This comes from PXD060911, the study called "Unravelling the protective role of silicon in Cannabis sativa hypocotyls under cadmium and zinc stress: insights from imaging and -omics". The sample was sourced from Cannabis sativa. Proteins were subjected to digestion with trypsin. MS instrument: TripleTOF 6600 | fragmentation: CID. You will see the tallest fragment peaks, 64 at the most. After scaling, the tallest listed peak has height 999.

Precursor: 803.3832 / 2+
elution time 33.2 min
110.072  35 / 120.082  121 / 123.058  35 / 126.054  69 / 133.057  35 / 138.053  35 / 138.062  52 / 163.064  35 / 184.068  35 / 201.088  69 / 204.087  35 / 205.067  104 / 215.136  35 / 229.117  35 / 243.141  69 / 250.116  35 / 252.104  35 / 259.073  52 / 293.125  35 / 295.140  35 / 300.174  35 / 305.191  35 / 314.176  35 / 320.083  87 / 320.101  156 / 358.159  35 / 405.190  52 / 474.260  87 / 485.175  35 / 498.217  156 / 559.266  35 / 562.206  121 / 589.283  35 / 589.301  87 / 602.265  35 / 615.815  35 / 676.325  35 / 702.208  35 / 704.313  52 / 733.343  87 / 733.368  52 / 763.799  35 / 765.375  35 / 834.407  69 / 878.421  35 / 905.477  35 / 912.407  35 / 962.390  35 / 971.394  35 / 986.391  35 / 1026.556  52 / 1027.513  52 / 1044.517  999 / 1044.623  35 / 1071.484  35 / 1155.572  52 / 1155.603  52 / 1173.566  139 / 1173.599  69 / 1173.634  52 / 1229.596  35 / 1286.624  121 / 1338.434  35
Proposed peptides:
  M[Oxidation]GDIEPLTGSDGEIR	0.99
Modified residues: oxidation on M1 | Molecular formula: C65H108N18O27S | Precursor error: +10.4 ppm | Share of listed intensity explained: 44% | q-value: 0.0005 | Neutral mass: 1604.752 Da | Order not fixed by the main ion series: M1-G2, D3-I4, P6-L7, G12-R15
Peak annotations: 205.067: b2, 358.159: int. DIE, 474.260: y4, 498.217: b5-CH4SO, 589.301: y5, 676.325: y6, 733.343: y7, 834.407: y8, 912.407: b9-H2O, 1027.513: y10-NH3, 1044.517: y10, 1155.572: y11-H2O, 1173.566: y11